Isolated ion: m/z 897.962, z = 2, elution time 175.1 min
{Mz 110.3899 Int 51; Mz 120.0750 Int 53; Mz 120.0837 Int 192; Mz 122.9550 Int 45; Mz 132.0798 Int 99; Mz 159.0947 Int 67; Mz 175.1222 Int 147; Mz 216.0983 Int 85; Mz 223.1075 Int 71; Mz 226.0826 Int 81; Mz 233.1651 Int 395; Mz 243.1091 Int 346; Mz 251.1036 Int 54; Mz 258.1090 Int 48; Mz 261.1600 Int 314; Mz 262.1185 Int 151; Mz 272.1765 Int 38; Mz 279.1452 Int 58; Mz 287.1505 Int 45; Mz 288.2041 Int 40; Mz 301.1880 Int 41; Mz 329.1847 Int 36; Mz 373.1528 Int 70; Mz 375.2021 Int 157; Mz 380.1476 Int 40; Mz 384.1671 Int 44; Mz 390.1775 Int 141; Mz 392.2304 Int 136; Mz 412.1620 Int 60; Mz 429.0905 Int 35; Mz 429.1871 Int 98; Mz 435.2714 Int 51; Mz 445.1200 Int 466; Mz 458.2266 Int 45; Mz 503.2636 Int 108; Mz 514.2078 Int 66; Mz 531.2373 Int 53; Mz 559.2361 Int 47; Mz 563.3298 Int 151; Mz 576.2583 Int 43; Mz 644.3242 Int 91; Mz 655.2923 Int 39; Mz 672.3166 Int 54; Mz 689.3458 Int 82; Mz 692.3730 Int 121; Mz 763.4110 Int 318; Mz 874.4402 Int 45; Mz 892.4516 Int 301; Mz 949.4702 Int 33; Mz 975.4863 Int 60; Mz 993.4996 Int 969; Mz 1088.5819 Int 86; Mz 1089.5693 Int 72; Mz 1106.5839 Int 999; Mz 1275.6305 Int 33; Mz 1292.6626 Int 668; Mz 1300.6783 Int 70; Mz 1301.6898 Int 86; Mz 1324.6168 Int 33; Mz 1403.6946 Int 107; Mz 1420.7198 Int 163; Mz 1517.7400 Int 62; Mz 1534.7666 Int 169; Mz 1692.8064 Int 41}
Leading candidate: IFNQWLTEAEQFLR
How sure: 0.99
Other candidates: -
PTMs: none; Elemental formula: C84H123N21O23; Backbone bonds with an ion: 11 of 13; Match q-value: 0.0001; Taxon: Homo sapiens; Neutral mass: 1793.909 Da; Order taken from the database: I1-F2, L13-R14
Peak assignments: {"y2 +LR": 288.2041, "y3 +F": 435.2714, "y4 +Q": 563.3298, "y5 +E": 692.3730, "y6 +A": 763.4110, "y7 +E": 892.4516, "y8 +T": 993.4996, "y9 +L": 1106.5839, "y10 +W": 1292.6626, "y11 +Q": 1420.7198, "y12 +N": 1534.7666, "b2 +IF": 261.1600, "b3 +N": 375.2021, "b4 +Q": 503.2636, "b5 +W": 689.3458, "y7-H2O": 874.4402, "y8-H2O": 975.4863, "y9-H2O": 1088.5819, "y10-NH3": 1275.6305, "y11-NH3": 1403.6946, "y12-NH3": 1517.7400, "b5-NH3": 672.3166, "a2": 233.1651, "internal-NQ": 243.1091, "internal-EQ": 258.1090, "internal-FN": 262.1185, "internal-FNQ": 390.1775, "internal-NQW": 429.1871, "internal-FNQW": 576.2583}

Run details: The sample originates from Homo sapiens. Experimental condition: material: umbilical artery; treatment: native (not decellularized). Digestion of the proteins employed trypsin. Instrument: LTQ (fragmentation by HCD).